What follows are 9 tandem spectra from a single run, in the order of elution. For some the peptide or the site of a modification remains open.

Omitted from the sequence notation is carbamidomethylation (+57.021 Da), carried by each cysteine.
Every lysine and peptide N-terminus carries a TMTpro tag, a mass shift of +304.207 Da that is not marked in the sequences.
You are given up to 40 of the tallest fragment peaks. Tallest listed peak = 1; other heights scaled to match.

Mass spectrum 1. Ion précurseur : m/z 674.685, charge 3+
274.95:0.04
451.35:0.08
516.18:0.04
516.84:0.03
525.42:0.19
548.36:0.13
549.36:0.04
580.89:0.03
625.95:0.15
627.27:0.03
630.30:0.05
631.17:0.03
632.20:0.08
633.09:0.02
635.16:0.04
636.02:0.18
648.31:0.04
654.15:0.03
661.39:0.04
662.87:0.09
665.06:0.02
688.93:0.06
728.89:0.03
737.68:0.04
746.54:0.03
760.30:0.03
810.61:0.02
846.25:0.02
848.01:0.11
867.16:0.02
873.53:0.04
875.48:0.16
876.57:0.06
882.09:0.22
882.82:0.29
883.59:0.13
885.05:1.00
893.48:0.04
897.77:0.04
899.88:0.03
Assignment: STVS(ph)VDREESPK (low); else S(ph)TVSVDREESPK (low); else ST(ph)VSVDREESPK (very low)
Species: Mus musculus
Ion assignments (top candidate):
525.42,y6++
875.48,b6-H3PO4 or y5-H2O
548.36,y2
451.35,y1
688.93,b10-H3PO4++
549.36,y2 13C
661.39,b4-H3PO4
893.48,y5
580.89,b8-H3PO4++
760.30,b5-H3PO4

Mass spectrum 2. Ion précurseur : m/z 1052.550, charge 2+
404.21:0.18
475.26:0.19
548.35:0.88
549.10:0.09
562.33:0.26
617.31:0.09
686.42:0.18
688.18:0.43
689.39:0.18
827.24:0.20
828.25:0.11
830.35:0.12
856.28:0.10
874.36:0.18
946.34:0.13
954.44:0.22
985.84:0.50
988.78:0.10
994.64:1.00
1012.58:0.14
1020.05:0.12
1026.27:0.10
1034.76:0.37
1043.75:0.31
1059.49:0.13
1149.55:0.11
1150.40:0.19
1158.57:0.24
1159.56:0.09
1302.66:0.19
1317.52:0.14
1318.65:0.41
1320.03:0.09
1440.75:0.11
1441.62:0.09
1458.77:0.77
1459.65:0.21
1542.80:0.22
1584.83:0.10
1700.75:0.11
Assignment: VASPSQGQVGSSS(ph)PK (high); else VASPSQGQVGSS(ph)SPK (very low)
Molecular formula: C74[13C]14H149N20[15N]4O32P; Calculated monoisotopic mass: 2103.0858 Da; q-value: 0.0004; Species: Mus musculus
Ion assignments (top candidate):
548.35,y2
1458.77,b13-H3PO4
1043.75,p-H2O++
562.33,b3
1158.57,b9
1542.80,y12
1459.65,b13-H3PO4 13C
475.26,b2
1302.66,b11
874.36,b6
404.21,b1
1059.49,b8
946.34,y6
1700.75,y14
856.28,b6-H2O
1159.56,b9 13C
617.31,y3-H3PO4

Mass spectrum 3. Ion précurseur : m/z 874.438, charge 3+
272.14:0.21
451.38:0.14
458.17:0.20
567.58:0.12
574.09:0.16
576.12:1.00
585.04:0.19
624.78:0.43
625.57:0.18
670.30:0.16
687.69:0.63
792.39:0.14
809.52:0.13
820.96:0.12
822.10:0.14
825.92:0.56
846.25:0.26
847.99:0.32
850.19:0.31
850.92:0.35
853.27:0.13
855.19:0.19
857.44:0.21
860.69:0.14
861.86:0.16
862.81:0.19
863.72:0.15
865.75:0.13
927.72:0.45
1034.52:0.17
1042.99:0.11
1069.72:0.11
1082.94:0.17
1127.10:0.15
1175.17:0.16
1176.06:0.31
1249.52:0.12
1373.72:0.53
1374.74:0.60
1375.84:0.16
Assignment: RSEGALQVLDPGSRT(ph)PDGEPR (moderate); else RSEGALQVLDPGS(ph)RTPDGEPR (very low)
Species: Mus musculus
Ion assignments (top candidate):
576.12,y10++
687.69,b10++
1373.72,b10
927.72,b15-H3PO4++
624.78,y11++
1176.06,b19++
272.14,y2
458.17,y4
1082.94,b17++
670.30,y6
1175.17,b20-H3PO4++

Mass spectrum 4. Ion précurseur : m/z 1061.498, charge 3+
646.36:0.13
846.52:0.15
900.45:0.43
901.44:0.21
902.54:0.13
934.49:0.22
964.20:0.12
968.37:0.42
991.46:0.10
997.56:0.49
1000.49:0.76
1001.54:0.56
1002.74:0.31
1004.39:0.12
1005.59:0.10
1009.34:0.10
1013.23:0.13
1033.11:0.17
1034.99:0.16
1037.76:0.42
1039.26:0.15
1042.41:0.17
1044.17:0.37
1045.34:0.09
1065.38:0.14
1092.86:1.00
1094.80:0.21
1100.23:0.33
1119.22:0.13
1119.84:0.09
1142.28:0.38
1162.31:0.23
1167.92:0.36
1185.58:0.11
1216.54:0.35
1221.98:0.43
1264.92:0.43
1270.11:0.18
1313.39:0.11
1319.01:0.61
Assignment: NLNPSAVPS(ph)PETQNLSQSTEEEEAAR (very low); else NLNPSAVPSPETQNLS(ph)QSTEEEEAAR (very low); else NLNPSAVPSPETQNLSQS(ph)TEEEEAAR (very low)
Ion assignments (top candidate):
1000.49,b7
1001.54,b7 13C
934.49,y8
646.36,b3
1004.39,y9-NH3

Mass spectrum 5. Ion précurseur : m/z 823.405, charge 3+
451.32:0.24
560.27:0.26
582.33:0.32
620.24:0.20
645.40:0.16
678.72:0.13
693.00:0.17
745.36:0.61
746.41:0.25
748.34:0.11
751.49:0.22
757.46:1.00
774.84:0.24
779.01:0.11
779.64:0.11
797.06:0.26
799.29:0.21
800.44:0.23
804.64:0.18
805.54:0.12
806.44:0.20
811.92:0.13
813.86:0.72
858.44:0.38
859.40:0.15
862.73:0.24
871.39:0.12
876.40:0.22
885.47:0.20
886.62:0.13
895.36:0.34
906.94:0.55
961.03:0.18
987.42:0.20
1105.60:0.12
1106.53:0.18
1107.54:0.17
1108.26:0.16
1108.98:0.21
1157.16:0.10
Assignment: SLDGAS(ph)VSENHEIYMK (low); else SLDGASVS(ph)ENHEIYMK (low)
Ion assignments (top candidate):
813.86,b13-H3PO4++
745.36,y3
858.44,y4
895.36,b14-H3PO4++
582.33,y2
746.41,y3 13C
451.32,y1
987.42,y5
620.24,b3
1106.53,y6-H2O
859.40,y4 13C
811.92,y11-H3PO4++
748.34,b5

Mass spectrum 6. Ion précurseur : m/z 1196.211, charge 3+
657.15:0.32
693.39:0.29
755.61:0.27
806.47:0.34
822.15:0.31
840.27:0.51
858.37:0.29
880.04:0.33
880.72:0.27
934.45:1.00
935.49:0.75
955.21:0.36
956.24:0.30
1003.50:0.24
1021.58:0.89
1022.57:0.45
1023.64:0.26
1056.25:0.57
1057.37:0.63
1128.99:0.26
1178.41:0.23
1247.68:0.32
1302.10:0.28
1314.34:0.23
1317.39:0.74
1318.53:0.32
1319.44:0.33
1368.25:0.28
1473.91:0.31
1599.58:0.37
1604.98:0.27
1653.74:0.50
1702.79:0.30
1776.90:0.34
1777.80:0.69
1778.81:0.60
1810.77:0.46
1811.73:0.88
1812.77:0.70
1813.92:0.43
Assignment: SSVDIQSPEGGDNSVPLSSIEQTPNEESS(ph)NV (low); else SSVDIQSPEGGDNSVPLSSIEQTPNEES(ph)SNV (low)
Species: Mus musculus
Ion assignments (top candidate):
934.45,b6
1021.58,b7
935.49,b6 13C
1056.25,y9
1810.77,y16
1022.57,b7 13C
955.21,y8
806.47,b5
1776.90,b15
880.04,b15-H2O++
1247.68,b9
858.37,y7
693.39,b4
1128.99,b20-H2O++ or b20-NH3++
1003.50,b7-H2O

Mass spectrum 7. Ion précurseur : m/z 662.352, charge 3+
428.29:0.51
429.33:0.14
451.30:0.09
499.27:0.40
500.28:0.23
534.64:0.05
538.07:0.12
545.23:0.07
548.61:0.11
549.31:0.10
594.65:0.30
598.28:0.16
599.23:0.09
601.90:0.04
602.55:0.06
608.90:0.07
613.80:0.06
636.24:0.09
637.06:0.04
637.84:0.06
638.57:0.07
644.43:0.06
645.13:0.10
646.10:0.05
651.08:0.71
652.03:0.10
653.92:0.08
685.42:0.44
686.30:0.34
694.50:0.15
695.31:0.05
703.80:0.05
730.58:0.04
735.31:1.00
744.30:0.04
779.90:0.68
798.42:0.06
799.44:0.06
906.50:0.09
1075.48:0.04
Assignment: SLS(ph)ELCLISVAPGVR (moderate); else S(ph)LSELCLISVAPGVR (very low)
Species: Mus musculus
Ion assignments (top candidate):
651.08,b8++
428.29,y4
685.42,y7
499.27,y5
594.65,b7++
598.28,y6
694.50,b9++
429.33,y4 13C
545.23,b7-H3PO4++
798.42,y8
644.43,a3
730.58,b11-H3PO4++
601.90,b8-H3PO4++

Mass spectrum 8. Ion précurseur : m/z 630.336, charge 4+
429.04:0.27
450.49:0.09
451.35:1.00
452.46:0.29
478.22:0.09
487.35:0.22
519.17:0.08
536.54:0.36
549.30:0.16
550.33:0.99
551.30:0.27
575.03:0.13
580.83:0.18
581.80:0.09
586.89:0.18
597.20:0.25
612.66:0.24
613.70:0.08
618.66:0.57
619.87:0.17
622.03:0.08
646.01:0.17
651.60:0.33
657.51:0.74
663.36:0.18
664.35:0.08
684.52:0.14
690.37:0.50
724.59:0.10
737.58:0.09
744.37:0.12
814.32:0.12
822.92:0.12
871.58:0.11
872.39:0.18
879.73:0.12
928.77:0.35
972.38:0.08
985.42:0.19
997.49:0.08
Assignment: GSS(ph)QLDVNEEVEALIVK (low); else GS(ph)SQLDVNEEVEALIVK (low)
Species: Mus musculus
Ion assignments (top candidate):
451.35,y1
550.33,y2
657.51,b9++
928.77,b14++
452.46,y1 13C
551.30,y2 13C
985.42,b16-H3PO4++ or b15++
663.36,y3
744.37,b4
724.59,y10++
972.38,b6
664.35,y3 13C

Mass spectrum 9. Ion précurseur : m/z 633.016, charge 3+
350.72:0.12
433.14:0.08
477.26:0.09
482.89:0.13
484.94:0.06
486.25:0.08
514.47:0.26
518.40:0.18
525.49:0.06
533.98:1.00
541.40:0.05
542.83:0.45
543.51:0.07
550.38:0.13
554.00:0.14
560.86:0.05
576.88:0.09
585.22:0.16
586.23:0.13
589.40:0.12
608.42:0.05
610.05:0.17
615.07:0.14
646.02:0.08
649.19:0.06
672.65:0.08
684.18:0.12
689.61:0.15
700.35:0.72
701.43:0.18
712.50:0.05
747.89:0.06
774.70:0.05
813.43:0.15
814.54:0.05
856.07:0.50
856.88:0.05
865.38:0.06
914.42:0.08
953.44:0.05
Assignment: LS(ph)TAITLLPLEEGR (low); else LST(ph)AITLLPLEEGR (very low); else LSTAIT(ph)LLPLEEGR (very low)
Species: Mus musculus
Ion assignments (top candidate):
533.98,b7-H2O++
700.35,y6
542.83,b7++
514.47,y9++
701.43,y6 13C
585.22,b2
813.43,y7
550.38,b8-H3PO4++
350.72,y6++
486.25,b6++
953.44,b6-H2O
814.54,y7 13C

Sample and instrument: Organism: Mus musculus. Sample details: strain: Collaborative Cross strains (mixed in multiplex); material: kidney; treatment: fasted 6 hours; extract: Fe-NTA phosphopeptide enrichment; multiplexed samples: male and female mice of 58 Collaborative Cross strains plus pooled reference. The proteins were cleaved with trypsin. Note that fragmentation was by CID. Low-resolution MS/MS; allow 0.5 m/z on fragment masses.